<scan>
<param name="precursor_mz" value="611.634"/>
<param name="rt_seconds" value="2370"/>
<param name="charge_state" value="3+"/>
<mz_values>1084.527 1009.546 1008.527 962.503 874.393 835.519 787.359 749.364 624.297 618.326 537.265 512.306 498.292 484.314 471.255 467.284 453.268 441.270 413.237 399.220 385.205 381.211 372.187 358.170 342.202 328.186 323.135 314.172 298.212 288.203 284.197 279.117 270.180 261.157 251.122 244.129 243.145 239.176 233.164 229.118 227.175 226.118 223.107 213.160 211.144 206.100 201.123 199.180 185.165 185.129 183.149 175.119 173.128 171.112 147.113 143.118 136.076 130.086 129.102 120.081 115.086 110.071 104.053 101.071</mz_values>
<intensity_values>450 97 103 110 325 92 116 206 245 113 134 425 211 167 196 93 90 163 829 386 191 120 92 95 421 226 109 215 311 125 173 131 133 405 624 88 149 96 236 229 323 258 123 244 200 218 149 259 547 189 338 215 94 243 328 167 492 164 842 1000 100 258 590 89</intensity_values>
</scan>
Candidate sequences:
  MFDNKIPLSYSFENK (very high, 99%)
Modified residues: none
Elemental formula: C84H125N19O25S
Monoisotopic mass: 1831.8815 Da
Intensity explained: 41%
Precursor neutral mass: 1831.880 Da
Order not shown by the fragments: M1-F2, D3-I6, P7-L8, F12-E13
Ions assigned:
- imm. M, 104.053
- imm. F, 120.081
- y1-H2O, 129.102
- y1-NH3, 130.086
- imm. Y, 136.076
- y1, 147.113
- y2-H2O, 243.145
- y2-NH3, 244.129
- a2, 251.122
- y2, 261.157
- b2, 279.117
- int DNK, 358.170
- y3-H2O, 372.187
- b8-H2O++, 471.255
- y4, 537.265
- y5, 624.297
- b6, 749.364
- y6, 787.359
- y7, 874.393
- y9, 1084.527

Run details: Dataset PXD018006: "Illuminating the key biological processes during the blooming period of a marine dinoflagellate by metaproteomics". The sample material stems from Prorocentrum donghaiense. Trypsin digestion, Strata-X C18 desalting, high-pH reversed-phase fractionation into 10 fractions, each analysed twice by nano-LC-MS/MS on a Q Exactive HF, data-dependent top-30 acquisition, label-free. Recorded for this sample: material: cells (field phytoplankton); setting: coastal sea, dinoflagellate bloom area; extract: tryptic peptides, high-pH reversed-phase fraction. The digestion used trypsin. Recorded with HCD fragmentation (instrument: Q Exactive HF).